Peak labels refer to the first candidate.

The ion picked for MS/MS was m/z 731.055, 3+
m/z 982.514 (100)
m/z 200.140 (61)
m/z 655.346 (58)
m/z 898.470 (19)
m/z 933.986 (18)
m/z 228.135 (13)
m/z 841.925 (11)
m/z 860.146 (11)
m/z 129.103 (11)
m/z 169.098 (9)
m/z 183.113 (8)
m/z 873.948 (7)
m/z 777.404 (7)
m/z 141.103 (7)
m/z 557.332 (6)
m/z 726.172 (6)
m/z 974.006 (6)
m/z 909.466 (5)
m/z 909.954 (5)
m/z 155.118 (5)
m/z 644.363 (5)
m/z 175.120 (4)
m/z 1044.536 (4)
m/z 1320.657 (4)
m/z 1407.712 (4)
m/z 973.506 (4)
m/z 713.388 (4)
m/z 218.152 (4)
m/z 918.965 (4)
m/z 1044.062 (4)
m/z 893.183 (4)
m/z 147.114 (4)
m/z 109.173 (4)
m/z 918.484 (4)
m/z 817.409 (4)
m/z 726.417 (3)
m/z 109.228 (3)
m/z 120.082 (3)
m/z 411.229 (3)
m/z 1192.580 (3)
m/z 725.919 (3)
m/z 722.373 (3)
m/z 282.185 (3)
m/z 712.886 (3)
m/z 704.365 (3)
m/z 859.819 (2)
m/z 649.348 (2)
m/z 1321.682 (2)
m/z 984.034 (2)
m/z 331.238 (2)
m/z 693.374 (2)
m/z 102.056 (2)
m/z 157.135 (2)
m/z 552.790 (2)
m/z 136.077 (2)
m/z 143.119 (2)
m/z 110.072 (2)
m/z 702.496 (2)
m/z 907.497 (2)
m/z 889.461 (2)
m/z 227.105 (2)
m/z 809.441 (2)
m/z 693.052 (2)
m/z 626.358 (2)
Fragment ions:
- y1 +K, 147.114
- y2 +A, 218.152
- y3 +I, 331.238
- y5 +PE, 557.332
- y6 +S, 644.363
- y12++, 712.886
- y13++ +E, 777.404
- y14++ +E, 841.925
- y15++ +L, 898.470
- y16++ +A, 933.986
- y17++ +P, 982.514
- y17+++, 655.346
- b2 +NL, 228.135
- y1-H2O, 129.103
- y6-H2O, 626.358
- y12-NH3++, 704.365
- y15-H2O++, 889.461
- y17-H2O++, 973.506
- y17-NH3++, 974.006
- a2, 200.140
- PA-CO internal, 141.103
- PA internal, 169.098
- PE internal, 227.105
- LPA internal, 282.185
- PALE internal, 411.229
- imm(E), 102.056
- imm(F), 120.082
- imm(Y), 136.077
- y12++ isotope, 713.388
Peptide matches:
  NLPALEEGERYFKSPEIAK [99%]
PTMs: none
Share of listed intensity explained: 74%
Cleavages seen: 11 of 18
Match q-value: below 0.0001
Protein match: Uncharacterized conserved protein, DUF169 family (SAMN02745219_02339, A0A1M6IIP1)
Position in protein: 104-122
Measured neutral mass: 2190.143 Da

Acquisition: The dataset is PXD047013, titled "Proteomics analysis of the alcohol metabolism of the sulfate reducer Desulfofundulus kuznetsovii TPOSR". The analysed material came from Desulfofundulus sp. TPOSR. The sample: strain: TPOSR (DSM 110707); genome: GCF_011393055.1; material: cells; treatment: lactate (20 mM) as electron donor; time: mid-exponential phase. Enzyme used for proteolysis: trypsin. MS instrument: Orbitrap Exploris 480 | fragmentation: HCD.